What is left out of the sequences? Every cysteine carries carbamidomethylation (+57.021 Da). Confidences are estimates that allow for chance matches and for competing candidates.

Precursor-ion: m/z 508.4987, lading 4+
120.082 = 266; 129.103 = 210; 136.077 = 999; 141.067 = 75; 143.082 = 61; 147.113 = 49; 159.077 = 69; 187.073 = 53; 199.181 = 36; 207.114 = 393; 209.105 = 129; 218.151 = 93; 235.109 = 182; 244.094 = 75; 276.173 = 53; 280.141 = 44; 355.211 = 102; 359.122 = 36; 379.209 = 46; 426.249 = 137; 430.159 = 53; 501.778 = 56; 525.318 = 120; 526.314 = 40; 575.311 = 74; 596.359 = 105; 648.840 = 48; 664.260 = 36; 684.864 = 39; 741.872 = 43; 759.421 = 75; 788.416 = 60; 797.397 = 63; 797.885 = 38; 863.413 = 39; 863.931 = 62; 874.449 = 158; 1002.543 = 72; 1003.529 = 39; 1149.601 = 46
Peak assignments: 147.11 y1+ | 218.15 y2+ | 355.21 y3+ | 426.25 y4+ | 525.32 y5+ | 596.36 y6+ | 759.42 y7+ | 874.45 y8+ | 1002.54 y9+ | 501.78 y9++ | 1149.60 y10+ | 575.31 y10++ | 648.84 y11++ | 741.87 y13++ | 863.41 y15++ | 235.11 b2+ | 664.26 b6+ | 129.10 y1-H2O+ | 797.40 y14-NH3++ | 207.11 a2+ | 143.08 internal AA | 159.08 internal AD-CO | 187.07 internal AD | 209.11 internal AH | 244.09 internal DQ | 276.17 internal FK | 280.14 internal AHA | 359.12 internal DQD | 379.21 internal AVAH | 430.16 internal ADQD | 120.08 immonium F | 136.08 immonium Y
Potential peptides:
- YAADQDAFFKDYAVAHAK	secure
PTMs: none | Chemical formula: C94H131N23O28 | Calculated monoisotopic mass: 2029.9534 Da | Mass error: +6.0 ppm | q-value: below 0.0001 | Observed mass: 2029.966 Da | Order taken from the database: Y1-A2, D4-Q5

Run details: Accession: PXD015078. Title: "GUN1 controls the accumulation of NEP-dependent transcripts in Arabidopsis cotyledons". Organism of origin: Arabidopsis thaliana. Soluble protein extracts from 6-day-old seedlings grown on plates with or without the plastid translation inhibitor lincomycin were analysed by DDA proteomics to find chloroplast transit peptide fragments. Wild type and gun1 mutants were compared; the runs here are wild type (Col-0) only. Conditions of this sample: strain: Col-0; genotype: wild type; material: seedlings (cotyledons); treatment: lincomycin; time: 6 days after sowing; extract: soluble protein fraction. Digestion: trypsin. Mass spectrometer: Q Exactive.